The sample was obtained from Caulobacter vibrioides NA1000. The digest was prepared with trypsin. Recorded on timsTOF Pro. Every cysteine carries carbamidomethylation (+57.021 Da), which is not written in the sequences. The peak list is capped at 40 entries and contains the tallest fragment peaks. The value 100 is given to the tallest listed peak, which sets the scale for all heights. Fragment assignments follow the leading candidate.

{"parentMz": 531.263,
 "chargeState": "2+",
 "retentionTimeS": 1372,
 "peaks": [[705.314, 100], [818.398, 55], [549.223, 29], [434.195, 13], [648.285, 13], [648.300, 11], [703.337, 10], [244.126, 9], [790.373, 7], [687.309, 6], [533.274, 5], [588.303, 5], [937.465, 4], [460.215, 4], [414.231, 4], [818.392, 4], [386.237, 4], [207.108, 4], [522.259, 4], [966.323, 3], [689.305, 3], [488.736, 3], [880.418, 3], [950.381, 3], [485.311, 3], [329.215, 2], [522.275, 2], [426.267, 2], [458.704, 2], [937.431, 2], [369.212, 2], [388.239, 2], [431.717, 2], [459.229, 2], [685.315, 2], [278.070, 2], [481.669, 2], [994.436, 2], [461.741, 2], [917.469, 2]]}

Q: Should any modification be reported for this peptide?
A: No, none to report.

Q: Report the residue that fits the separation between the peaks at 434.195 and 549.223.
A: Peak-to-peak difference 115.028; matches aspartate (D), residue mass 115.027.

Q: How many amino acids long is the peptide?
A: It contains 11 residues.

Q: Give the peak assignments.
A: 434.20 is y4 | 549.22 is y5 | 648.30 is y6 | 705.31 is y7 | 818.40 is y8 | 917.47 is y9 | 459.23 is y9^2+ | 244.13 is b3 | 414.23 is b5 | 687.31 is y7-18 | 386.24 is a5 | 522.26 is p-18^2+

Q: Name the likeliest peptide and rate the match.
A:
1. SGVLGVDSDGR 99%